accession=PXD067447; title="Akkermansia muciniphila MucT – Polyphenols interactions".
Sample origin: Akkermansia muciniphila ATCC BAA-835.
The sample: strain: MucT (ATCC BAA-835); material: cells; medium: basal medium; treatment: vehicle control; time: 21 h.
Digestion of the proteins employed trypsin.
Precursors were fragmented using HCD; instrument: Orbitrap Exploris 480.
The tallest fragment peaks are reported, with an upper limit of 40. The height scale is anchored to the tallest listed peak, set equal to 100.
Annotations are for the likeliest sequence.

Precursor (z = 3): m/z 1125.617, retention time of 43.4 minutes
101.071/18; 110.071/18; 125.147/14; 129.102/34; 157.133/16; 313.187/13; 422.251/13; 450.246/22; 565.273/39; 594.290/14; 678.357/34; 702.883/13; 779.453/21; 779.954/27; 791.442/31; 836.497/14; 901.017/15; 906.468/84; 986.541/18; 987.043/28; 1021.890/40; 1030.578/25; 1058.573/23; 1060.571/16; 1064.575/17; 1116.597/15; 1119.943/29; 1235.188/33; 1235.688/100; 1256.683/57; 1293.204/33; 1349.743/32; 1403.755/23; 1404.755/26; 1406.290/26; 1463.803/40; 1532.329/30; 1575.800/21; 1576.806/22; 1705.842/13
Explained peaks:
* 101.071 = Imm-Q
* 110.071 = Imm-H
* 129.102 = y1-H2O
* 157.133 = a2
* 313.187 = b3
* 422.251 = a4
* 450.246 = b4
* 565.273 = b5
* 678.357 = b6
* 779.453 = b14^2
* 779.954 = b14^2 isotope
* 791.442 = b7
* 906.468 = b8
* 986.541 = b18^2
* 987.043 = b18^2 isotope
* 1116.597 = b10
* 1119.943 = precursor-NH3^3
* 1235.188 = y22^2
* 1256.683 = y11
* 1403.755 = y12
* 1404.755 = y12 isotope
* 1575.800 = y14
* 1576.806 = y14 isotope
Proposed peptide: AIQHDLLDPLSLKLLEGDFPEGTEIVVREK (confidence 90%)
Calculated monoisotopic mass: 3373.8133 Da | Intensity explained: 58% | Cleavages seen: 11 of 29 | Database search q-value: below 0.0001 | Source protein: Chaperone protein ClpB (clpB, B2UQD4) | Position in protein: 820-849 | Taxon: Akkermansia muciniphila | Residues the ladder does not order: A1-Q3, P9-L10, S11-L14, L15-E16, G17-D18, P20-K30